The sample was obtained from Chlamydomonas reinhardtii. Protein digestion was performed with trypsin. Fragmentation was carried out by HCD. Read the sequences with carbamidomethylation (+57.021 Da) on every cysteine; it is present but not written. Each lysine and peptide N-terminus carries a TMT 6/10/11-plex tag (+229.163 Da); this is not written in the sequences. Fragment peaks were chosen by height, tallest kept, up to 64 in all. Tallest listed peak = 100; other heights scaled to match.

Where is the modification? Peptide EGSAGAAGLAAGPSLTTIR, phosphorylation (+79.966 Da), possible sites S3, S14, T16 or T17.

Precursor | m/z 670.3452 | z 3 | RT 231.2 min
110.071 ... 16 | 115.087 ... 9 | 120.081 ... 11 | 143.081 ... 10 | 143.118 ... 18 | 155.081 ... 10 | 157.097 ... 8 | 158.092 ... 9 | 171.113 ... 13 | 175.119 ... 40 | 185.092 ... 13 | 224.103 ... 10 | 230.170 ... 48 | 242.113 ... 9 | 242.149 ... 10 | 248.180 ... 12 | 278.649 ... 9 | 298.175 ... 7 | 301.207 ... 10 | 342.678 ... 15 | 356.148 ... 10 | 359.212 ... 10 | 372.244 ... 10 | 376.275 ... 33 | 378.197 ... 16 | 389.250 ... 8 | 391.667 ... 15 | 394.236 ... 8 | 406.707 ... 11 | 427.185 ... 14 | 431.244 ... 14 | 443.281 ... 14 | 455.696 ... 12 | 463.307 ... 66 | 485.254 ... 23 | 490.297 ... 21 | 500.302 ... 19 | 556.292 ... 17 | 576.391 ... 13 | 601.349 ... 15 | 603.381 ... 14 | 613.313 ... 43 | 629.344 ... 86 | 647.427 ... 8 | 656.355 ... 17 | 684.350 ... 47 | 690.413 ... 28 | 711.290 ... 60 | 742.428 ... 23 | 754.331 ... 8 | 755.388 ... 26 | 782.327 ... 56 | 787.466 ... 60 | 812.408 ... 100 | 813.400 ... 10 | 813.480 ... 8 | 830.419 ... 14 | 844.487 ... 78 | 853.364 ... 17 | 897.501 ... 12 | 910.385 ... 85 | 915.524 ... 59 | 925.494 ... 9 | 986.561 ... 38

The modification is placed on S3, which gives EGS[+79.9663]AGAAGLAAGPSLTTIR. Evidence: b5+ at 711.290, y8+ at 844.487 and b8+ at 910.385. Fits S3. Does not fit S14. S3, not T16, is consistent with b5+ at 711.290, y8+ at 844.487 and b8+ at 910.385. S3, not T17, is consistent with b5+ at 711.290, y8+ at 844.487 and b8+ at 910.385.

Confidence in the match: 0.99
Assigned peaks: 812.408 [b8-H3PO4+], 910.385 [b8+], 844.487 [y8+], 711.290 [b5+], 787.466 [y7+], 915.524 [y9+], 782.327 [b6+], 230.170 [cleaved tag], 684.350 [b6-H3PO4+], 613.313 [b5-H3PO4+], 175.119 [y1+], 986.561 [y10+], 690.413 [y6+], 755.388 [b7-H3PO4+], 485.254 [b3-H3PO4+], 490.297 [y4+], 143.118 [internal GL-CO], 556.292 [b4-H3PO4+], 853.364 [b7+], 603.381 [y5+], 171.113 [internal GL], 185.092 [internal PS], 224.103 [internal GPS-H2O], 143.081 [internal AA], 359.212 [b1+], 242.149 [internal AGL], 155.081 [internal GP], 115.087 [internal AA-CO], 925.494 [b9-H3PO4+], 158.092 [y1-NH3+], 242.113 [internal GPS], 754.331 [a6+], 389.250 [y3+], 394.236 [y7++], 157.097 [internal PS-CO], 298.175 [internal PSL]